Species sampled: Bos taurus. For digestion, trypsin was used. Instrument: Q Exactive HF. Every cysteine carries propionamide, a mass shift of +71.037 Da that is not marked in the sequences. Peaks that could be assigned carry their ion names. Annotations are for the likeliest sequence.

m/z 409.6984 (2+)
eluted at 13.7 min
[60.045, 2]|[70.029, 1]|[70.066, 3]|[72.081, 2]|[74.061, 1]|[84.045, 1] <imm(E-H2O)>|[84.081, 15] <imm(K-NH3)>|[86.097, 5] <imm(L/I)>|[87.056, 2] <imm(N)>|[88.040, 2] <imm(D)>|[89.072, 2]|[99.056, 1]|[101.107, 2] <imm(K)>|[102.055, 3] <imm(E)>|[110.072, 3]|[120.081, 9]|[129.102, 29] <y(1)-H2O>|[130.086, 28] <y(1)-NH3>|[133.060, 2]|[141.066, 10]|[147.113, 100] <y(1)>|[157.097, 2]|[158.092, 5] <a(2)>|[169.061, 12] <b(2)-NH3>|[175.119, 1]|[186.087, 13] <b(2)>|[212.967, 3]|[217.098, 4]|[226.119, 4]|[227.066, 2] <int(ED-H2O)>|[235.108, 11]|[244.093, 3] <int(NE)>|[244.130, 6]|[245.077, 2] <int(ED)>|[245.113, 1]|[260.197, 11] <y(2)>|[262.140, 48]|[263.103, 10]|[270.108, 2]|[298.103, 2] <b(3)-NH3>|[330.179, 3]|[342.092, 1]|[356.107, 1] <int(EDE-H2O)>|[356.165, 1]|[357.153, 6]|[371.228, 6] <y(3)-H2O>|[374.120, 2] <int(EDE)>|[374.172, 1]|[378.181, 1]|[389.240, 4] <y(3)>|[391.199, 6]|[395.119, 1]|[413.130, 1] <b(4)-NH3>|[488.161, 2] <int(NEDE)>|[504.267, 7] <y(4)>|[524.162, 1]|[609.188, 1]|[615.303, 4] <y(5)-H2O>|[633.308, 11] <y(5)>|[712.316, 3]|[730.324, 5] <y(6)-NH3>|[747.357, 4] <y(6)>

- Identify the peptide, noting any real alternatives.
  - ANEDELK [almost certain, 98%]